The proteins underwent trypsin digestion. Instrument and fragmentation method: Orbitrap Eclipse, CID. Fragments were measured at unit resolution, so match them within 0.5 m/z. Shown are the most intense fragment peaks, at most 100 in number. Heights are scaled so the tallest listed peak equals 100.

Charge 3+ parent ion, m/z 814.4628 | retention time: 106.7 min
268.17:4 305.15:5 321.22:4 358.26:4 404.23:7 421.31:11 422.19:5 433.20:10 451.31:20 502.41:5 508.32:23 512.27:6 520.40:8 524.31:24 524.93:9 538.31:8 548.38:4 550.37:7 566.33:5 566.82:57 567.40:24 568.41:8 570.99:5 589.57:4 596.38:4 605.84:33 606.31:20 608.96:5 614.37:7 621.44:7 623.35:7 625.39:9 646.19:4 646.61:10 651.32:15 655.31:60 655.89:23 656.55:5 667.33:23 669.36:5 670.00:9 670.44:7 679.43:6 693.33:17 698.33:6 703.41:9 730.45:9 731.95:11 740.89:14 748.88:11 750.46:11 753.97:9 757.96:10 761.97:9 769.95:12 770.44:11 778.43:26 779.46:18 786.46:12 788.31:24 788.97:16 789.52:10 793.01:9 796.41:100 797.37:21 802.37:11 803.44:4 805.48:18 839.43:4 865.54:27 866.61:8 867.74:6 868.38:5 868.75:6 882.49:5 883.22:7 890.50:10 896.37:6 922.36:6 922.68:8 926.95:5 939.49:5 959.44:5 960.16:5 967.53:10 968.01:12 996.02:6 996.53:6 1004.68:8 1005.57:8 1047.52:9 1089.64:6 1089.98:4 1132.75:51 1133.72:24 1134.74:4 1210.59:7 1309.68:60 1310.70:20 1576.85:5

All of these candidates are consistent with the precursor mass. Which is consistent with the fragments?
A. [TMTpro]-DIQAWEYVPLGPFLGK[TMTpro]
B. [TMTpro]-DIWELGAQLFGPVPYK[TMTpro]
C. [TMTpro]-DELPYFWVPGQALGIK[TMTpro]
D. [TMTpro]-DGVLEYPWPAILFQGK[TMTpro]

A - [TMTpro]-DIQAWEYVPLGPFLGK[TMTpro]. The number of matched b and y ions is 15 for A, 5 for B, 5 for C and 5 for D.

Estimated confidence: confident, 99%
Ion assignments:
451.31 → y1
508.32 → y2
524.31 → b6++
566.82 → y8++
605.84 → b7++
621.44 → y3
655.31 → b8++
750.46 → y4-H2O
788.97 → b11++
865.54 → y5
866.61 → y5 iso1
890.50 → a5
922.68 → y6
968.01 → b14++
996.02 → b15++
1047.52 → b6
1132.75 → y8
1133.72 → y8 iso1
1210.59 → b7
1309.68 → b8
1310.70 → b8 iso1
1576.85 → b11